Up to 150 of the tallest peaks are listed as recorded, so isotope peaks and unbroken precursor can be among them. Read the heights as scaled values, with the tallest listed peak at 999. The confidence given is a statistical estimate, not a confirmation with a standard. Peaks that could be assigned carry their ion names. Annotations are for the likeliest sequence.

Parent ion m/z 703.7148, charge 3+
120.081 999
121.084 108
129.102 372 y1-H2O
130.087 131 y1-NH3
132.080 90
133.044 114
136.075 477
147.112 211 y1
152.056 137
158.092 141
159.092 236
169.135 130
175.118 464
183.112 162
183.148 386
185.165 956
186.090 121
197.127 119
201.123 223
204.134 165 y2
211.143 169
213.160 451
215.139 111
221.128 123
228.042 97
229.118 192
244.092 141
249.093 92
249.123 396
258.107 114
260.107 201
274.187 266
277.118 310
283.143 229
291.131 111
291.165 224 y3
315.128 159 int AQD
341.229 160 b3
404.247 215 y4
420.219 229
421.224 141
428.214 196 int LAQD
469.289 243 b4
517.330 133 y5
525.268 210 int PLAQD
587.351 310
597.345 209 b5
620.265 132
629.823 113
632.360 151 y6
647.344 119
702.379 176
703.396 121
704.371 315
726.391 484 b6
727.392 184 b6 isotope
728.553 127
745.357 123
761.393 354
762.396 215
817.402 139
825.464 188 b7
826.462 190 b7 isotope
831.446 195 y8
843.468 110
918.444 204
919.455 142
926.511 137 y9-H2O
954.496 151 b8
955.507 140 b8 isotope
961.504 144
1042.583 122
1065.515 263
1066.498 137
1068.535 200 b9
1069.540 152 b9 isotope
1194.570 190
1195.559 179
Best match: RAIQQEVENPLAQDILSGK
How sure: very high
Also possible: none
PTMs: none | Elemental formula: C90H153N27O31 | Calculated mass: 2108.1226 Da | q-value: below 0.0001 | From protein: Chaperone protein ClpB (clpB, B4EUX6) | Species: Proteus mirabilis | Order taken from the database: R1-I3, P10-L11, A12-Q13

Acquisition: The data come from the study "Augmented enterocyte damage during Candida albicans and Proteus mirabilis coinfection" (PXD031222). Species listed for the study: Candida albicans and Proteus mirabilis HI4320. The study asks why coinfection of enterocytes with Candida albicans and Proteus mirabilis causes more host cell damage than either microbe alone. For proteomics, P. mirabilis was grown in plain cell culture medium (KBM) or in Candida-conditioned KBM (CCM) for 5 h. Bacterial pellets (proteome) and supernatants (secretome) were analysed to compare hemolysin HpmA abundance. Sample details: strain: HI4320; medium: KBM cell culture medium; treatment: none (unconditioned medium); time: 5 h. Digestion protease: trypsin. Note that the instrument was Q Exactive HF.